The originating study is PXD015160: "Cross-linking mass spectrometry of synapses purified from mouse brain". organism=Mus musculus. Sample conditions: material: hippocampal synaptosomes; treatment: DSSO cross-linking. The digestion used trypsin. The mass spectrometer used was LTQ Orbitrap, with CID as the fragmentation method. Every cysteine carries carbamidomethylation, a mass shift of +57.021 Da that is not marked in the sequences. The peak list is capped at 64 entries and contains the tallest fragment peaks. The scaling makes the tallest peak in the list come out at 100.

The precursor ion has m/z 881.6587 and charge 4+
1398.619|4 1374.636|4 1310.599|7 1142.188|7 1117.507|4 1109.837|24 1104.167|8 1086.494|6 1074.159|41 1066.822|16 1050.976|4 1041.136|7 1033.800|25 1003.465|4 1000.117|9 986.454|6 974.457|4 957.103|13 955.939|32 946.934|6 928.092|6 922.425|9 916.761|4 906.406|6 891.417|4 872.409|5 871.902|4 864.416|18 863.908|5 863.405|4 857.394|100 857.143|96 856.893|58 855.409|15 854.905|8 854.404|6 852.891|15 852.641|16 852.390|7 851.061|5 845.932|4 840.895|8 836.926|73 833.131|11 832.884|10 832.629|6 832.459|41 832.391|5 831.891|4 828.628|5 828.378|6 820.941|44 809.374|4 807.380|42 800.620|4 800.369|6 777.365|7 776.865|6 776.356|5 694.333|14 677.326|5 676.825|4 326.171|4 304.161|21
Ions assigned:
304.161: y2
776.356: y6
974.457: y8
694.333: y11^2
807.380: y13^2
871.902: y14^2
922.425: y15^2
986.454: y16^2
1050.976: y17^2
1086.494: y18^2
928.092: y23^3
957.103: y24^3
1000.117: y25^3
1033.800: y26^3
1066.822: y27^3
800.369: y27^4
1109.837: y28^3
832.629: y28^4
1142.188: y29^3
856.893: y29^4
326.171: b3
676.825: b12^2
776.865: b14^2
840.895: b15^2
891.417: b16^2
955.939: b17^2
1374.636: b24^2
916.761: b24^3
1003.465: b26^3
1074.159: b28^3
831.891: b15-H2O^2
946.934: b17-H2O^2
677.326: b12^2 isotope
777.365: b14^2 isotope
800.620: y27^4 isotope
832.391: b15-H2O^2 isotope
832.884: y28^4 isotope
833.131: y28^4 2nd isotope
857.143: y29^4 isotope
857.394: y29^4 2nd isotope
872.409: y14^2 isotope
Rank 1: VPEVTESHTTRDAEQTEPEQREPTPYPDER
Match confidence: 99%
Monoisotopic mass: 3522.6135 Da | Matched intensity: 68% | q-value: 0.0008